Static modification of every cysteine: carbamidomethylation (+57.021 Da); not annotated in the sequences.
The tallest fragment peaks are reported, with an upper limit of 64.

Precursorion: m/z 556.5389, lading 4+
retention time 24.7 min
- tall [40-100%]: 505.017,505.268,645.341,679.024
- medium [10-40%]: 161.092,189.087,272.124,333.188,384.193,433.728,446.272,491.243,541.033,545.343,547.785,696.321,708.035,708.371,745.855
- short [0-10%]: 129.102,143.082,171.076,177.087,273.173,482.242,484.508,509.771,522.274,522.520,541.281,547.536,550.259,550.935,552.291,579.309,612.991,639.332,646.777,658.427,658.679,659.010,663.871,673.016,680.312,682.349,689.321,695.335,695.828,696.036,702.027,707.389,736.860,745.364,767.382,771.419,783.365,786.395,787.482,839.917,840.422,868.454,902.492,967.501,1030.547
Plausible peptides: {"TSTPTGHGASPAKQDELVISAR": 0.99}
Monoisotopic mass: 2222.1291 Da
Precursor error: -1.2 ppm
Measured neutral mass: 2222.126 Da
Ions assigned: 645.341 -> y19³⁺, 679.024 -> y20³⁺, 446.272 -> y4, 708.371 -> y21³⁺ iso1, 189.087 -> b2, 161.092 -> a2, 545.343 -> y5, 272.124 -> b3-H2O, 333.188 -> y3, 708.035 -> y21³⁺, 771.419 -> y15²⁺, 663.871 -> y12²⁺, 171.076 -> b2-H2O, 902.492 -> y8, 658.427 -> y6, 707.389 -> y13²⁺, 612.991 -> y18³⁺, 552.291 -> parent-NH3⁴⁺, 273.173 -> y5²⁺, 1030.547 -> y9, 579.309 -> y17³⁺, 868.454 -> y17²⁺, 967.501 -> y19²⁺, 783.365 -> b16²⁺

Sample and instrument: Conditions of this sample: run type: standard. The data were collected using HCD fragmentation. The peptides are synthetic standards.